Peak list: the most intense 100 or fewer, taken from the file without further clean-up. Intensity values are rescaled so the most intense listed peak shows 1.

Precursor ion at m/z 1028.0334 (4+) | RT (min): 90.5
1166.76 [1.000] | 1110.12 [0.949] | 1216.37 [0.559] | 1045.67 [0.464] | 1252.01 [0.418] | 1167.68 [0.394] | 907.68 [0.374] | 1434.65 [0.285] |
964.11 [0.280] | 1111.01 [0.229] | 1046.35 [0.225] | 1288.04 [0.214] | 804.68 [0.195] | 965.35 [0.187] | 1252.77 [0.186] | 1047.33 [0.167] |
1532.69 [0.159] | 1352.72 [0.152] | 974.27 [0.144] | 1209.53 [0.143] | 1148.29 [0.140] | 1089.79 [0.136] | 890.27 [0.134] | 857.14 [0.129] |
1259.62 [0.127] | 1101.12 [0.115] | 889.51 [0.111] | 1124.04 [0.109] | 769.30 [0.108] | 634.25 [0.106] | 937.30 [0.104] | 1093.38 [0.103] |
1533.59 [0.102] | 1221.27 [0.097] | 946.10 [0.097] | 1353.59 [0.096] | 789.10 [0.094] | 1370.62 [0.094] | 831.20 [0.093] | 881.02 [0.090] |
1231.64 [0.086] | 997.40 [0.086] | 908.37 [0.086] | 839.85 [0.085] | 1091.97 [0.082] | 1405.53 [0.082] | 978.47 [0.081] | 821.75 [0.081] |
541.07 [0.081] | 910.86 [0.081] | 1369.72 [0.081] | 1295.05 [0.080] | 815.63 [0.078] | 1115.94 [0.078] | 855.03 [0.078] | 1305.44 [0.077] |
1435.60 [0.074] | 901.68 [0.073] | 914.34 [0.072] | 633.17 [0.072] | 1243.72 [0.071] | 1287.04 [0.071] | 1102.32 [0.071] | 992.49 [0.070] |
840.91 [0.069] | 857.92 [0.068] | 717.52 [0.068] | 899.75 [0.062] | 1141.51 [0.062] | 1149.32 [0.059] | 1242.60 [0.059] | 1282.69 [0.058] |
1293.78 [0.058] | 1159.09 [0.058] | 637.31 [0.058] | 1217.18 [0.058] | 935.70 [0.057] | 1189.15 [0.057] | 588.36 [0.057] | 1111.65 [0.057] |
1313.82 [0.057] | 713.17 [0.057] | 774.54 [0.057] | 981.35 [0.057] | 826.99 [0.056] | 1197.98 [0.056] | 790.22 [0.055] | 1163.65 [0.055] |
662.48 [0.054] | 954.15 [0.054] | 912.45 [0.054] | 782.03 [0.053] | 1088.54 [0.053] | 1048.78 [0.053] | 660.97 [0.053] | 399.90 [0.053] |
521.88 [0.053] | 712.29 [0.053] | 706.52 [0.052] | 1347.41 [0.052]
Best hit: GNYAERVGAGAPVYMAAVLEYLTAEILELAGNAARDNKK
Est. probability: 90%
Bond coverage: 11 of 38; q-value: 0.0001; Order not fixed by the main ion series: G1-A11, P12-V13, M15-A16, A24-K39
Identified fragments: y21++ = 1166.76, y20++ = 1110.12, y22++ = 1216.37, y19++ = 1045.67, y23++ = 1252.01, y17++ = 907.68, y26++ = 1434.65, y18++ = 964.11, b16++ = 804.68, y28++ = 1532.69, y25++ = 1352.72, y16++ = 857.14, b18++ = 889.51, b19++ = 946.10, b17++ = 839.85, b21++ = 1091.97, b14 = 1405.53, b13 = 1242.60

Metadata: The sample was sourced from Homo sapiens. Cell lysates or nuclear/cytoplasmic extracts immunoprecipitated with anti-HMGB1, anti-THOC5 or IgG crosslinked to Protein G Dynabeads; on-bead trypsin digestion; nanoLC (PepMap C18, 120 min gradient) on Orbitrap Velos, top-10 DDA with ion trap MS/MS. Sample conditions: material: cancer cells. Cleaved with trypsin. Acquisition details: instrument LTQ Orbitrap Velos, fragmentation CID. Fragments were measured at unit resolution, so match them within 0.5 m/z.